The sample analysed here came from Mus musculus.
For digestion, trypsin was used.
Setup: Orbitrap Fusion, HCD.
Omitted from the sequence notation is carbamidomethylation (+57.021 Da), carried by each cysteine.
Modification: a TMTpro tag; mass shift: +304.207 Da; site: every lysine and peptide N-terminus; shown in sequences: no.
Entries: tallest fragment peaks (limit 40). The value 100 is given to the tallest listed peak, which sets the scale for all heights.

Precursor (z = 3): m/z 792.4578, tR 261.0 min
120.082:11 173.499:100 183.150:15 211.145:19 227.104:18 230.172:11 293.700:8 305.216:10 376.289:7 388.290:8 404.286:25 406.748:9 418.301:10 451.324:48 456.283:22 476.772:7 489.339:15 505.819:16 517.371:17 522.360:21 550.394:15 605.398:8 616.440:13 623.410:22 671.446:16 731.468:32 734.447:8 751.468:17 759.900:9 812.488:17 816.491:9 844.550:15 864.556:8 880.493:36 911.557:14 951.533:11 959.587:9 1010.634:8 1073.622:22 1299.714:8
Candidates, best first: {"LAPPEVVIATEAPPPSLVDR": "90%"}
Modified residues: only the fixed ones; Chemical formula: C102[13C]7H180N24[15N]2O32; Precursor mass error: +3.5 ppm; Matched intensity: 18%; Observed mass: 2374.352 Da; Stretches of unproven order: P3-E5, I8-E11, P13-R20
Fragment assignments:
120.082 11 unknown
173.499 100 unknown
183.150 15 unknown
211.145 19 unknown
227.104 18 unknown
230.172 11 unknown
293.700 8 unknown
305.216 10 cleaved tag
376.289 7 unknown
388.290 8 unknown
404.286 25 unknown
406.748 9 unknown
418.301 10 b1
451.324 48 unknown
456.283 22 unknown
476.772 7 unknown
489.339 15 b2
505.819 16 unknown
517.371 17 unknown
522.360 21 unknown
550.394 15 unknown
605.398 8 unknown
616.440 13 unknown
623.410 22 unknown
671.446 16 unknown
731.468 32 unknown
734.447 8 unknown
751.468 17 unknown
759.900 9 unknown
812.488 17 b5
816.491 9 unknown
844.550 15 unknown
864.556 8 unknown
880.493 36 y8
911.557 14 b6
951.533 11 y9
959.587 9 unknown
1010.634 8 b7
1073.622 22 unknown
1299.714 8 unknown